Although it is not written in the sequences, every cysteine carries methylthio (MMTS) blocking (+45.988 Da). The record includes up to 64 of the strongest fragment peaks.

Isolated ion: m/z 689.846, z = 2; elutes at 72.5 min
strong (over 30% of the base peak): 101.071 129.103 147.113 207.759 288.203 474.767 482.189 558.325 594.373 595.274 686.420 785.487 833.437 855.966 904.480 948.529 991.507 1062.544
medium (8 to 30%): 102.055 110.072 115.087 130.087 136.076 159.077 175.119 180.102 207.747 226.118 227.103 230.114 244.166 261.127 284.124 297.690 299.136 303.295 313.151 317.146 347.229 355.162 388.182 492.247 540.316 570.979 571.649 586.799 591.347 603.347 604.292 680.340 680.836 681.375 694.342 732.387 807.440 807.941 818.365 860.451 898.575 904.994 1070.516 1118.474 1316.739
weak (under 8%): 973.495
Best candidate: TSQASATESLDLR (confidence 99%)
PTMs: none | Formula: C55H95N17O24 | Matched intensity: 33% | Bonds covered: 8 of 12 | Protein: Protein Shroom1 (Shroom1, Q5SX79) | Taxon: Mus musculus | Observed mass: 1377.677 Da
Peak identities: 101.071 Imm-Q | 102.055 Imm-E | 175.119 y1 | 230.114 internal-ASA | 288.203 y2 | 299.136 b3-H2O | 317.146 b3 | 388.182 b4 | 586.799 y11-H2O^2 | 603.347 y5 | 680.836 p-H2O^2 | 732.387 y6 | 833.437 y7 | 904.480 y8 | 973.495 y9-H2O | 991.507 y9 | 1062.544 y10

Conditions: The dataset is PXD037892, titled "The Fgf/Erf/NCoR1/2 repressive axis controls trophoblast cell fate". The sample was taken from Mus musculus. Recorded for this sample: strain: TSGFP trophoblast stem cell line; material: trophoblast stem cells; genotype: Tbl1x-3xFlag overexpression; treatment: PD0325901; dose: 3 µM; extract: anti-FLAG co-immunoprecipitation of nuclear extract, on-bead digest; method: Q Exactive HF. Proteolytic enzyme: trypsin. Fragment ions were generated by HCD.